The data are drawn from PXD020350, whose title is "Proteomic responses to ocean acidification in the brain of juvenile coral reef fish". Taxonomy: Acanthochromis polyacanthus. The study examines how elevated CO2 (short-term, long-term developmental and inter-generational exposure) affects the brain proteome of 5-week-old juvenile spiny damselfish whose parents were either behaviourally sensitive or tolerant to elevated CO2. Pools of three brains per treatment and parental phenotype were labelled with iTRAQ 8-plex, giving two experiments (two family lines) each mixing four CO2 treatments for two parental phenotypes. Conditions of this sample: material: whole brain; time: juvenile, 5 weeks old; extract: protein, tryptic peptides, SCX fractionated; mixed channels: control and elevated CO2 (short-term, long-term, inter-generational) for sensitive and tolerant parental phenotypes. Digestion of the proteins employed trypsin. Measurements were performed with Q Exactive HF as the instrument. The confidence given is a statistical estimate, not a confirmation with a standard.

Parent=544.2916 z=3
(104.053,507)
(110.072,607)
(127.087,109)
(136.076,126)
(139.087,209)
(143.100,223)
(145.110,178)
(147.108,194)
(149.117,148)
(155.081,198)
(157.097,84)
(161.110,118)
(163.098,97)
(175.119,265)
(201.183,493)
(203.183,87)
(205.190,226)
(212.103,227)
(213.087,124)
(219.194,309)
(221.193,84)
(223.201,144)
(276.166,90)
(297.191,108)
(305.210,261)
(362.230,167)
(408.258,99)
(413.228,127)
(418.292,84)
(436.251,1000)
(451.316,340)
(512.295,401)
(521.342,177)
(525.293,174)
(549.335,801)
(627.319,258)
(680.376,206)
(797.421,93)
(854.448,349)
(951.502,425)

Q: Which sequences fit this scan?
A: (+304.21)-MLMPGGIDVHTR 90%

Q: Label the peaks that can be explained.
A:
mz,ion
436.251,b1
549.335,b2
110.072,immonium H
104.053,immonium M
951.502,y9
512.295,y4
854.448,y8
175.119,y1
305.210,intact tag
627.319,y5
212.103,int(PGG)
680.376,b3
155.081,int(PG)
521.342,a2
413.228,y3
127.087,int(PG-CO)
408.258,a1
797.421,y7
276.166,y2

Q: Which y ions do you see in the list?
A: y1, y2, y3, y4, y5, y7, y8 and y9.